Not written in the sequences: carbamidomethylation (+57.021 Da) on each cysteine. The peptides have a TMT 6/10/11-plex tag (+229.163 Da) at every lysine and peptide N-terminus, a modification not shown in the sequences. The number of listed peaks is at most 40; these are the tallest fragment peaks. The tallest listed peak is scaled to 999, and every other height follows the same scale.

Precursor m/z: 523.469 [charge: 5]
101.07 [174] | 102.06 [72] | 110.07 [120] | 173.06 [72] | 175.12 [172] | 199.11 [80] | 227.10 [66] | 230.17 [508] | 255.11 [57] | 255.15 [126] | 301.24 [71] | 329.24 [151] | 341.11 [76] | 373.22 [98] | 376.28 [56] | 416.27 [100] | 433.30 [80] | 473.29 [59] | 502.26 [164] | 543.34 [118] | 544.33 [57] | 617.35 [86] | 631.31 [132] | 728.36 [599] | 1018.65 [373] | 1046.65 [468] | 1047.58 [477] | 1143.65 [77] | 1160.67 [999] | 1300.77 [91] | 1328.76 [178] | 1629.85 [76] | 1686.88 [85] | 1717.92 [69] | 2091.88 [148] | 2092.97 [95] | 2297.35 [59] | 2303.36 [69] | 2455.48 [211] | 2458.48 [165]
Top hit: VSQGSKDPAEGDGAQPEETPR 0.99
Matched intensity: 62% | Cleavages seen: 12 of 20 | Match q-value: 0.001 | Protein match: Neutral alpha-glucosidase AB (GANAB, Q14697) | Location: 186-206 | Species: Homo sapiens | Observed mass: 2612.309 Da | Residues the ladder does not order: G4-D7, P8-A9, E10-D12, A14-Q15, T19-P20
Labelled peaks: 101.07 [Imm-Q]; 102.06 [Imm-E]; 173.06 [int GD]; 175.12 [y1]; 199.11 [int TP]; 227.10 [int PE]; 230.17 [intact tag]; 255.15 [y2-NH3]; 301.24 [a1]; 329.24 [b1]; 373.22 [y3]; 416.27 [b2]; 473.29 [int KD]; 502.26 [y4]; 544.33 [b3]; 617.35 [int GSKD]; 631.31 [y5]; 728.36 [y6]; 1143.65 [b7-NH3]; 1160.67 [b7]; 1300.77 [a9]; 1328.76 [b9]; 1629.85 [b12]; 1686.88 [b13]

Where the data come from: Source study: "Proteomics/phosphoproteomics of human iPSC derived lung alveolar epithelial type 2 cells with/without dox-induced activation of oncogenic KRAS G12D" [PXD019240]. The biological source of the sample is Homo sapiens. The protein sample was treated with trypsin for digestion. These spectra were measured on Q Exactive HF-X. Multiply charged fragments may be listed at their singly charged m/z, since the data were charge-deconvoluted.